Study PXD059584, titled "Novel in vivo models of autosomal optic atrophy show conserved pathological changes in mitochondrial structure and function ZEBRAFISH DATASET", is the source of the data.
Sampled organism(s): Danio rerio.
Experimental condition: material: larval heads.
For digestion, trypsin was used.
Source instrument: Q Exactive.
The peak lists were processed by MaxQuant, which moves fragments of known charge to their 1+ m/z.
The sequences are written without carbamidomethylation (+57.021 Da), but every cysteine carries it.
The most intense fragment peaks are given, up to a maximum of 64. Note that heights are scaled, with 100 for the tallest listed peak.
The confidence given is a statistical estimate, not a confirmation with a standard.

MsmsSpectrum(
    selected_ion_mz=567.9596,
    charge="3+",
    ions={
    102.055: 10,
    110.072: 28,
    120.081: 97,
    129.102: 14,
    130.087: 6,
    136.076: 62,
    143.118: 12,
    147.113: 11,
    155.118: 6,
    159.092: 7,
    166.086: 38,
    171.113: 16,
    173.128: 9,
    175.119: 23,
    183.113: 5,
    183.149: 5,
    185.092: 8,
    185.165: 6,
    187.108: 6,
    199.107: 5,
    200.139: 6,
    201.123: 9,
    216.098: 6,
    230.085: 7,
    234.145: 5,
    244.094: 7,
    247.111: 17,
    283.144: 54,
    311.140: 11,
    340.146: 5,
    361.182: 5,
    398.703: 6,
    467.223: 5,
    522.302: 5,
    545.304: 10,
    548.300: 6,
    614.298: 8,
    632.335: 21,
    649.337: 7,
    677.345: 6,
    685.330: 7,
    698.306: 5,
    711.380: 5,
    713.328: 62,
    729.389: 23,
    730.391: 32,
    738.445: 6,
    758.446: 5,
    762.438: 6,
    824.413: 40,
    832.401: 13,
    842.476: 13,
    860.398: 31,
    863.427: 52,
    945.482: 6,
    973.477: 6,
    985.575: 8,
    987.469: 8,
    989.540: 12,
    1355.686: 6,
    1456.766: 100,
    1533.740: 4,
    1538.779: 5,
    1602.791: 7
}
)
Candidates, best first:
1. VM[Oxidation]VTEHFIPSIAGER, probability 99%
Chemical formula: C75H120N20O23S | Calculated monoisotopic mass: 1700.8556 Da | From protein: Protein-glutamine gamma-glutamyltransferase K (tgm1l1, A0ACD6B7Y3)
Fragment assignments: 120.081: immonium F, 713.328: b6, 860.398: b7, 110.072: immonium H, 175.119: y1, 729.389: y7, 632.335: y6, 247.111: b2, 832.401: a7, 842.476: y8, 989.540: y9, 545.304: y5, 102.055: immonium E, 1602.791: y14, 685.330: a6, 945.482: a8, 973.477: b8, 711.380: y7-H2O, 183.113: b2-CH4SO, 467.223: internal-VTEH, 361.182: y3